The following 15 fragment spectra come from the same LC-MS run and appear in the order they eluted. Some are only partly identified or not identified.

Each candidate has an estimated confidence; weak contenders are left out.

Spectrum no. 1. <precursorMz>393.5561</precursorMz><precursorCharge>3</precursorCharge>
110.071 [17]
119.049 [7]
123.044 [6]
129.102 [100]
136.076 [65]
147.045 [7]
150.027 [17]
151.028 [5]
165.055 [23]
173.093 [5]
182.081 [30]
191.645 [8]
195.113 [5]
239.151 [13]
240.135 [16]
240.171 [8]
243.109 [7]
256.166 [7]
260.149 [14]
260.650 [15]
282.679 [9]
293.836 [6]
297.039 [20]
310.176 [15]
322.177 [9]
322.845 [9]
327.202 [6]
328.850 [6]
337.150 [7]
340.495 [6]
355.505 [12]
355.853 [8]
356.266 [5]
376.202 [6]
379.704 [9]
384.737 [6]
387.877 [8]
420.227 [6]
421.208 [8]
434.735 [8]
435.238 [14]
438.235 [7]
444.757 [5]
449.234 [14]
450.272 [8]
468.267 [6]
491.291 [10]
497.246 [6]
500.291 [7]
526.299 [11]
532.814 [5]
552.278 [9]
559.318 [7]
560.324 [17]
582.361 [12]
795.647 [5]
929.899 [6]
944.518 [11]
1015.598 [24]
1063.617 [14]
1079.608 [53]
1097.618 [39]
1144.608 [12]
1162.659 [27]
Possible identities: {"KKVAEANQKY": "99%"}
Theoretical neutral mass: 1177.6455 Da | Precursor neutral mass: 1177.646 Da | Residues the ladder does not order: A4-A6
What each peak is:
mz,ion
129.102,b2(2+)
136.076,imm Y
182.081,y1
310.176,y2
552.278,y4
421.208,y3-NH3
240.171,b2-NH3
387.877,prec-NH3(3+)
438.235,y3
420.227,y3-H2O
356.266,b3

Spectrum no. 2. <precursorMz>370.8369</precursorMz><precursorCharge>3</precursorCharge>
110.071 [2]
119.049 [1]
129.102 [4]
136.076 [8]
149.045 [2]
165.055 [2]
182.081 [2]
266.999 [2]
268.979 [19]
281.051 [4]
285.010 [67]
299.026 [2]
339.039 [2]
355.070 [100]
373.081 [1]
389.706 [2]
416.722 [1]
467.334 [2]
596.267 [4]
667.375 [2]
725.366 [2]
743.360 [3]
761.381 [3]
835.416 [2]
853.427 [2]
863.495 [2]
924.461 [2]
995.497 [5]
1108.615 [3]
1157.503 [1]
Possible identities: {"YHRATNADY": "90%"}
Theoretical neutral mass: 1109.4890 Da | Precursor neutral mass: 1109.489 Da | Residues the ladder does not order: Y1-N6, A7-D8
What each peak is:
mz,ion
136.076,imm Y
743.360,b6
182.081,y1
110.071,imm H

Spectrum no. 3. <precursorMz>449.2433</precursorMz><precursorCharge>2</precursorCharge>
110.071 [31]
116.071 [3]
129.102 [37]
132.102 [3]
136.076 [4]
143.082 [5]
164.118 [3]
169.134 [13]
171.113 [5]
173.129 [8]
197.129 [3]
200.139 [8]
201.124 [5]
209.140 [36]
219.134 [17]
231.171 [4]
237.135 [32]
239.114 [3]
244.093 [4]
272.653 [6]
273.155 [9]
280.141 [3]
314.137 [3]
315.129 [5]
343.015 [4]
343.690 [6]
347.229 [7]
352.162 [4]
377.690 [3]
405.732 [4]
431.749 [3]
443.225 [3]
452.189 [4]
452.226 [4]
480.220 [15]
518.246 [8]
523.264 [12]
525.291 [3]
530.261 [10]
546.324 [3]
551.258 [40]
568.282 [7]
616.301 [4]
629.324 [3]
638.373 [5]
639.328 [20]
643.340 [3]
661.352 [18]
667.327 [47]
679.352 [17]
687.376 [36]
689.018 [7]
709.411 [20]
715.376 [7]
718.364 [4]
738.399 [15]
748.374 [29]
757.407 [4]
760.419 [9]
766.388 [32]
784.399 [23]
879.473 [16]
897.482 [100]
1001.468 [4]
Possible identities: {"HVDGAAKSL": "99%"}
Theoretical neutral mass: 896.4716 Da | Precursor neutral mass: 896.472 Da | Residues the ladder does not order: G4-A5
What each peak is:
mz,ion
897.482,prec
551.258,b6
209.140,a2
766.388,b8
237.135,b2
110.071,imm H
748.374,b8-H2O
661.352,y7
219.134,y2
679.352,b7
480.220,b5
523.264,a6
760.419,y8
347.229,y3
315.129,internal DGAA
201.124,y2-H2O
352.162,b3
244.093,internal DGA
452.226,a5
546.324,y6
132.102,y1
643.340,y7-H2O

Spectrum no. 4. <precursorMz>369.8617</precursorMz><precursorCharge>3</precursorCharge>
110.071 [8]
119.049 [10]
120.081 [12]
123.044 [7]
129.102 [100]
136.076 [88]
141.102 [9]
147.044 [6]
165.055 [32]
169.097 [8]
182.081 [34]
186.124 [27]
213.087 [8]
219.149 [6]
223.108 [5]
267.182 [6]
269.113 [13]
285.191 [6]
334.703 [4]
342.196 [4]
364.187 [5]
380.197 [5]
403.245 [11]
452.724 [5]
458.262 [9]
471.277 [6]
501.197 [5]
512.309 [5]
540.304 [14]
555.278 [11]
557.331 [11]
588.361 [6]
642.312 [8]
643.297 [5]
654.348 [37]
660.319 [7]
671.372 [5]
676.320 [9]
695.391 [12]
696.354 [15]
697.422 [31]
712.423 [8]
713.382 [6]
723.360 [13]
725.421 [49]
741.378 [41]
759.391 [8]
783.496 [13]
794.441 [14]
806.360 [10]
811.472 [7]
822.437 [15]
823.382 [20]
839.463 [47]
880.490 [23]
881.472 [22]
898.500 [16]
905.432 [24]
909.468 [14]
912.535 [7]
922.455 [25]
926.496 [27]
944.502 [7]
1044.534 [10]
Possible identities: {"GKVFRHNSY": "99%"}
Theoretical neutral mass: 1106.5621 Da | Precursor neutral mass: 1106.563 Da | Residues the ladder does not order: G1-K2
What each peak is:
mz,ion
136.076,imm Y
725.421,b6
839.463,b7
182.081,y1
697.422,a6
186.124,b2
926.496,b8
922.455,y7
905.432,y7-NH3
823.382,y6
898.500,a8
822.437,b7-NH3
909.468,b8-NH3
540.304,internal VFRH
269.113,y2
120.081,imm F
403.245,internal VFR
555.278,internal FRHN
806.360,y6-NH3
676.320,y5
110.071,imm H
169.097,b2-NH3
811.472,a7
285.191,b3
267.182,b3-H2O
588.361,b5
452.724,y7-H2O(2+)
364.187,prec-NH3(3+)

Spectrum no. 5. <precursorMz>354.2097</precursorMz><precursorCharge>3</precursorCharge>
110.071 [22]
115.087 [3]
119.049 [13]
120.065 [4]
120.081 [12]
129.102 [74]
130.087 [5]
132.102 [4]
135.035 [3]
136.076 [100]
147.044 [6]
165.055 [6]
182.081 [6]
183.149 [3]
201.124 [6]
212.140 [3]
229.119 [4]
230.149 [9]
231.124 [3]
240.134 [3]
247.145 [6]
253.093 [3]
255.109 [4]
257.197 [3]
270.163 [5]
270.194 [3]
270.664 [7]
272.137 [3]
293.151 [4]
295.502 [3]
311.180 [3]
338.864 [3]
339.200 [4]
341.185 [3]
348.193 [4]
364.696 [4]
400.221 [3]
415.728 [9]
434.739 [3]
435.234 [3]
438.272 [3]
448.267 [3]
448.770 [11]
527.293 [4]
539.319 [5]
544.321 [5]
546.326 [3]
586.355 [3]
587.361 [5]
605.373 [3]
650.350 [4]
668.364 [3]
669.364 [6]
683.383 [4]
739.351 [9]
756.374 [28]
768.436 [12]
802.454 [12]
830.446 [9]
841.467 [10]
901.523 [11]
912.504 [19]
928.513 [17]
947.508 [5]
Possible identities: {"KKPGQEVFK": "35%", "something unlisted": "65%"}
Precursor neutral mass: 1059.607 Da
What each peak is:
mz,ion
129.102,b2(2+)
120.081,imm F
270.163,b5(2+)
130.087,y1-NH3
539.319,b5
650.350,y5
668.364,b6
257.197,b2

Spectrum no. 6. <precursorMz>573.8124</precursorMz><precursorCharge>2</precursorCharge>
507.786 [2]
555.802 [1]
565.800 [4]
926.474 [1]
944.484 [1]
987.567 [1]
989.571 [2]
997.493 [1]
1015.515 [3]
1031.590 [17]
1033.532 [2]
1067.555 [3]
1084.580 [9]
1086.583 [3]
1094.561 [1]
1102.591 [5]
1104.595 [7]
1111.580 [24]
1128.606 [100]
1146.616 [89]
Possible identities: {"DRTMRQRAL": "90%"}
Theoretical neutral mass: 1145.6088 Da | Precursor neutral mass: 1145.610 Da | Residues the ladder does not order: R2-R7
What each peak is:
mz,ion
1146.616,prec
1031.590,y8
1015.515,b8
507.786,y8-NH3(2+)
944.484,b7
997.493,b8-H2O
926.474,b7-H2O

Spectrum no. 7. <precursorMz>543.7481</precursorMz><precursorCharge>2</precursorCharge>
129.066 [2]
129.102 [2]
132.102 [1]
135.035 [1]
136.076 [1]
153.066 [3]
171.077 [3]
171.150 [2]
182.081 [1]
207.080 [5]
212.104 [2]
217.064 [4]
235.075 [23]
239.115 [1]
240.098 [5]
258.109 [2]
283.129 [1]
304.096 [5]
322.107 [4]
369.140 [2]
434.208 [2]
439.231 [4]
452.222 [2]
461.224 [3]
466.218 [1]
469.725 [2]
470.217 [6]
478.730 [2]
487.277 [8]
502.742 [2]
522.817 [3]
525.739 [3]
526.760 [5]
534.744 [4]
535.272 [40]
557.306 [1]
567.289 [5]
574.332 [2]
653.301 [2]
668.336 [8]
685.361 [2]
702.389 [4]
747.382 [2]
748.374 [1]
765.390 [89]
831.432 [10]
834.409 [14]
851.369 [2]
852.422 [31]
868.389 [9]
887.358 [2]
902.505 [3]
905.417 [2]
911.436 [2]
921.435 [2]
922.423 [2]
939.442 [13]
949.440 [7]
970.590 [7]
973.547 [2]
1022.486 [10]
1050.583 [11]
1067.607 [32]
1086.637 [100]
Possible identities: {"M(+15.99)SSPTQRTY": "99%"}
Theoretical neutral mass: 1085.4812 Da | Precursor neutral mass: 1085.482 Da | Residues the ladder does not order: M1-S2
What each peak is:
mz,ion
765.390,y6
852.422,y7
235.075,b2
834.409,y7-H2O
668.336,y5
567.289,y4
304.096,b3-H2O
207.080,a2
534.744,prec-H2O(2+)
322.107,b3
439.231,y3
217.064,b2-H2O
171.077,b2-CH4SO
461.224,y8-H2O(2+)
747.382,y6-H2O
921.435,y8-H2O
905.417,b8
258.109,b3-CH4SO
922.423,y8-NH3
182.081,y1
283.129,y2
136.076,imm Y

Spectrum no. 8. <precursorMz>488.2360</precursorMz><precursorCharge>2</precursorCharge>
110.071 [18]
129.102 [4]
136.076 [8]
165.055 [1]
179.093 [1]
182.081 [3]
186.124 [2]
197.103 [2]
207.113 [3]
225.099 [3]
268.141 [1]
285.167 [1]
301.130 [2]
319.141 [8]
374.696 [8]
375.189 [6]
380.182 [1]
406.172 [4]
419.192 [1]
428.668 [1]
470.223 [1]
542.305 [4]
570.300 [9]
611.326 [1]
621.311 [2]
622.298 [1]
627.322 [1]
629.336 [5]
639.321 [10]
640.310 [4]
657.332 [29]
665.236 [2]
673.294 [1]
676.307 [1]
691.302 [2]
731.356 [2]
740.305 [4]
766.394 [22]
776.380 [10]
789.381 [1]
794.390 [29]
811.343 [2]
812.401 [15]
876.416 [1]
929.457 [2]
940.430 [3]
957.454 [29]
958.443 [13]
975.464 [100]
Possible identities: {"QREGVSHY": "99%"}
Theoretical neutral mass: 974.4570 Da | Precursor neutral mass: 974.457 Da | Residues the ladder does not order: Q1-R2, E3-V5
What each peak is:
mz,ion
975.464,prec
657.332,b6
794.390,b7
766.394,a7
110.071,imm H
776.380,b7-H2O
639.321,b6-H2O
570.300,b5
136.076,imm Y
319.141,y2
629.336,a6
640.310,b6-NH3
406.172,y3
542.305,a5
182.081,y1
691.302,y6
301.130,y2-H2O
285.167,b2
673.294,y6-H2O
268.141,b2-NH3

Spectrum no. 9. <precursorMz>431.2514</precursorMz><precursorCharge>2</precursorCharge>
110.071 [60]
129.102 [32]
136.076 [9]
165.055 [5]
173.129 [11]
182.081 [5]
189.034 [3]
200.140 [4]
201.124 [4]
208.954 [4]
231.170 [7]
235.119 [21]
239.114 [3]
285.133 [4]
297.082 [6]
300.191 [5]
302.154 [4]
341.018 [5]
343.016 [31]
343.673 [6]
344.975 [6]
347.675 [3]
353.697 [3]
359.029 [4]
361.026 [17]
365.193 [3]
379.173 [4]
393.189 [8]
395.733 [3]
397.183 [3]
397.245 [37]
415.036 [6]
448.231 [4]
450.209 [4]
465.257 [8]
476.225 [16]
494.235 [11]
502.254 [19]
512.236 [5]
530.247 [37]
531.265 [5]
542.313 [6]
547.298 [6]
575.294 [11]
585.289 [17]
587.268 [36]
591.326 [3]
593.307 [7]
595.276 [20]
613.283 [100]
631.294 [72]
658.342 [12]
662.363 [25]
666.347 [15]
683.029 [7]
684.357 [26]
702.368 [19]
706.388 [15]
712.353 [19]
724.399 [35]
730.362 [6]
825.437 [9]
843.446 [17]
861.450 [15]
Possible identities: {"AKAGHPPAL": "99%"}
Theoretical neutral mass: 860.4868 Da | Precursor neutral mass: 860.488 Da | Residues the ladder does not order: G4-H5, P7-L9
What each peak is:
mz,ion
110.071,imm H
397.245,y4
662.363,y7
465.257,b5
300.191,y3
200.140,b2
448.231,b5-NH3
395.733,y8(2+)
591.326,y6
Looks chimeric with: HPGTHTVL [z=2] - y2 231.170, b2 235.119, b4 393.189, b5 530.247, b6 631.294, y7 724.399, b7 730.362

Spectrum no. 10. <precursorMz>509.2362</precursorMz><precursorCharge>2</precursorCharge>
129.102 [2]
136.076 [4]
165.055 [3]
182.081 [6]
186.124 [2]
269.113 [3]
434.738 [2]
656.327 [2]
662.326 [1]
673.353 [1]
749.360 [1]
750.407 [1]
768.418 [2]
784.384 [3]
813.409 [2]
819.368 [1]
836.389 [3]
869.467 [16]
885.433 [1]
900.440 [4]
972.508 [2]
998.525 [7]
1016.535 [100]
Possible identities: {"GKSFNQSSY": "90%"}
Theoretical neutral mass: 1016.4563 Da | Precursor neutral mass: 1016.458 Da | Residues the ladder does not order: G1-K2, S3-Q6
What each peak is:
mz,ion
182.081,y1
136.076,imm Y
269.113,y2
836.389,b8
186.124,b2
819.368,b8-NH3
749.360,b7
662.326,b6

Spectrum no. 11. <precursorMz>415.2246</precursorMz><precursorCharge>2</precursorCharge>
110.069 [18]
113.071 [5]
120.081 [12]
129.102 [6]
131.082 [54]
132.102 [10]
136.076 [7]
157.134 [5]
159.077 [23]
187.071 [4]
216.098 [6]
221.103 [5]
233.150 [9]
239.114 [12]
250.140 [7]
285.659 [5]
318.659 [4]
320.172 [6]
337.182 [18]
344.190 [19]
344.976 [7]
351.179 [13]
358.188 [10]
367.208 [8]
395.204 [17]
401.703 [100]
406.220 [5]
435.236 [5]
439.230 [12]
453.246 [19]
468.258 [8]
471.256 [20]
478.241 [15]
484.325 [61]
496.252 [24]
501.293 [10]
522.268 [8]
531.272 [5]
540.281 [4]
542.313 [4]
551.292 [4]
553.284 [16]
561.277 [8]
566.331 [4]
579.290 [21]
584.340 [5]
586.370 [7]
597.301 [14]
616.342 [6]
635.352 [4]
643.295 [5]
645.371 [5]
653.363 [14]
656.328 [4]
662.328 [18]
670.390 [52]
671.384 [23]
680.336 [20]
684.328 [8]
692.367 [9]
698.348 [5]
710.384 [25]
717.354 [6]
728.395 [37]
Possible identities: {"TGSLHTTL": "99%"}
Theoretical neutral mass: 828.4341 Da | Precursor neutral mass: 828.435 Da | Residues the ladder does not order: none
What each peak is:
mz,ion
131.082,a2
728.395,y7
710.384,y7-H2O
496.252,b5
159.077,b2
579.290,b6-H2O
680.336,b7-H2O
471.256,y4
453.246,y4-H2O
110.069,imm H
395.204,internal GSLH
478.241,b5-H2O
597.301,b6
653.363,y6-H2O
239.114,internal HT
439.230,internal SLHT
132.102,y1
233.150,y2
468.258,a5
584.340,y5
406.220,prec-H2O(2+)
221.103,internal HT-H2O
698.348,b7
566.331,y5-H2O

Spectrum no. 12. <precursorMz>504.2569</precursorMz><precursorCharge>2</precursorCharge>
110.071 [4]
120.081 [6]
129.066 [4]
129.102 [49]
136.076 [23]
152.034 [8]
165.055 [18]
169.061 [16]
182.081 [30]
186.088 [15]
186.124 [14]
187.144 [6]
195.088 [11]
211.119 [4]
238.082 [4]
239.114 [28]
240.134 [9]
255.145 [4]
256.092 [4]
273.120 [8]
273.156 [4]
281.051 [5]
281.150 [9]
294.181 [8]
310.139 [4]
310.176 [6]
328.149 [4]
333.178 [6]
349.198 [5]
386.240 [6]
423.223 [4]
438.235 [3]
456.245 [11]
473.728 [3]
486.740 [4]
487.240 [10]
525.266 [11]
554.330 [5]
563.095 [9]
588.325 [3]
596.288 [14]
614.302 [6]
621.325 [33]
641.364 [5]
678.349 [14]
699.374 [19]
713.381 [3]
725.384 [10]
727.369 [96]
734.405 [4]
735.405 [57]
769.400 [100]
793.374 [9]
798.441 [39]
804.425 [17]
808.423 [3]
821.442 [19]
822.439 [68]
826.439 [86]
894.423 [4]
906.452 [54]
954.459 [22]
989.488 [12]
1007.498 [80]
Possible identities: {"THGRFGAVY": "99%"}
Theoretical neutral mass: 1006.4985 Da | Precursor neutral mass: 1006.499 Da | Residues the ladder does not order: G3-A7
What each peak is:
mz,ion
769.400,y7
727.369,b7
826.439,b8
906.452,y8
798.441,a8
182.081,y1
239.114,b2
136.076,imm Y
699.374,a7
281.150,y2
120.081,imm F
110.071,imm H
211.119,a2
808.423,b8-H2O
Looks chimeric with: GKSLPTEKF [z=2] - b2 186.124, b3 273.156, y2 294.181, b4 386.240, y3 423.223, y5 621.325, b7 713.381, y6 734.405, y7 821.442

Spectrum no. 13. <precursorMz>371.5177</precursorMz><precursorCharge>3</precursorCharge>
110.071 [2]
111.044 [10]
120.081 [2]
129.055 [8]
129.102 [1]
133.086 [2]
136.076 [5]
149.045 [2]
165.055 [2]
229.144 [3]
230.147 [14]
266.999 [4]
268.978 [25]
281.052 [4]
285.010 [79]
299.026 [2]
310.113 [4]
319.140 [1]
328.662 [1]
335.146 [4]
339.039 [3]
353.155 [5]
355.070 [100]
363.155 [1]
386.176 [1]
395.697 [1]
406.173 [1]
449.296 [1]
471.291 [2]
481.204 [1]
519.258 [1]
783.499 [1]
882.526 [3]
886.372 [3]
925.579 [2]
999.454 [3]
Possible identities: {"ILDDHISHY": "90%"}
Theoretical neutral mass: 1111.5298 Da | Precursor neutral mass: 1111.531 Da | Residues the ladder does not order: H8-Y9
What each peak is:
mz,ion
136.076,imm Y
999.454,y8
886.372,y7
110.071,imm H
406.173,y3
386.176,y6(2+)
519.258,y4
319.140,y2
328.662,y5(2+)

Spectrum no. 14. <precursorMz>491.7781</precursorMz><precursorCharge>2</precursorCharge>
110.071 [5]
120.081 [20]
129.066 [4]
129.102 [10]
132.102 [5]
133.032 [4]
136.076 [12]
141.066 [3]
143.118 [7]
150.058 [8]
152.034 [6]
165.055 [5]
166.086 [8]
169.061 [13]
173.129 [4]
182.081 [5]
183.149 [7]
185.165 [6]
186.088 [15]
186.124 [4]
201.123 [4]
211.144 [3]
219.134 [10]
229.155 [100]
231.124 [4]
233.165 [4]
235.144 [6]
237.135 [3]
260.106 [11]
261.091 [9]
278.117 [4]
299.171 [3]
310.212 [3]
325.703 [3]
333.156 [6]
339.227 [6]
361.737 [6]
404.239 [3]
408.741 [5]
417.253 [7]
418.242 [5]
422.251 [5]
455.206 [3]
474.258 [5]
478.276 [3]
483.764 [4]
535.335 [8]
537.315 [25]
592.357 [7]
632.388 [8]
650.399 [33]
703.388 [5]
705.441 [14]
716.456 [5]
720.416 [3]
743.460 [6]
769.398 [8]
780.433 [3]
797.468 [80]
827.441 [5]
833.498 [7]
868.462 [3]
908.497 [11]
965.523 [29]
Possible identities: {"GKHVIGLQM": "98%"}
Theoretical neutral mass: 981.5430 Da | Precursor neutral mass: 981.542 Da | Residues the ladder does not order: G1-K2, H3-V4
What each peak is:
mz,ion
705.441,b7
908.497,y8-NH3
260.106,y2-H2O
261.091,y2-NH3
535.335,b5
150.058,y1
833.498,b8
417.253,b8(2+)
592.357,b6
110.071,imm H
408.741,b8-NH3(2+)
422.251,b4
278.117,y2
186.124,b2
404.239,b4-H2O

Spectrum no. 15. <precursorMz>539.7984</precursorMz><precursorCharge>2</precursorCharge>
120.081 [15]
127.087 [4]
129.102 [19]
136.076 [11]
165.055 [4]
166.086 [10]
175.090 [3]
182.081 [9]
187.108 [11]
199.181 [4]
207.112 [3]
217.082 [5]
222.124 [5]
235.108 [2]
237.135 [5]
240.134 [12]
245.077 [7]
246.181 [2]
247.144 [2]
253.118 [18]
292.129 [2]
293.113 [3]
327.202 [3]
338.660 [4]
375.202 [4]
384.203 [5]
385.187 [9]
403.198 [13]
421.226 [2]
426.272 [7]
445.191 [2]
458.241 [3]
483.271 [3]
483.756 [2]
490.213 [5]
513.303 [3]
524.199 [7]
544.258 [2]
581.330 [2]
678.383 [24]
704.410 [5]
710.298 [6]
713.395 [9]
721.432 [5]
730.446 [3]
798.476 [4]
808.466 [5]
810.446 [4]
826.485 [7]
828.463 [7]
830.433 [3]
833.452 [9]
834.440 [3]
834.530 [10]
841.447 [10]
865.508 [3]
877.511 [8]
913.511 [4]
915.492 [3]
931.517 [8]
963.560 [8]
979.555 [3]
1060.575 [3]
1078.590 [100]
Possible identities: {"DELARKISF": "99%"}
Theoretical neutral mass: 1077.5819 Da | Precursor neutral mass: 1077.582 Da | Residues the ladder does not order: A4-K6
What each peak is:
mz,ion
1078.590,prec
253.118,y2
120.081,imm F
166.086,y1
713.395,b6
963.560,y8
826.485,b7
245.077,b2
217.082,a2
721.432,y6
808.466,b7-H2O
704.410,y6-NH3
913.511,b8
235.108,y2-H2O

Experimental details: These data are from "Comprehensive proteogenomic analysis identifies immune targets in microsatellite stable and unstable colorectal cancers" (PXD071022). Biological source: Homo sapiens. The sample: material: primary tumor tissue (colon); clinical group: colorectal adenocarcinoma; extract: HLA class I peptides (W6/32 immunoprecipitation). Protease digestion: not performed. Mass spectrometer used: Orbitrap Ascend.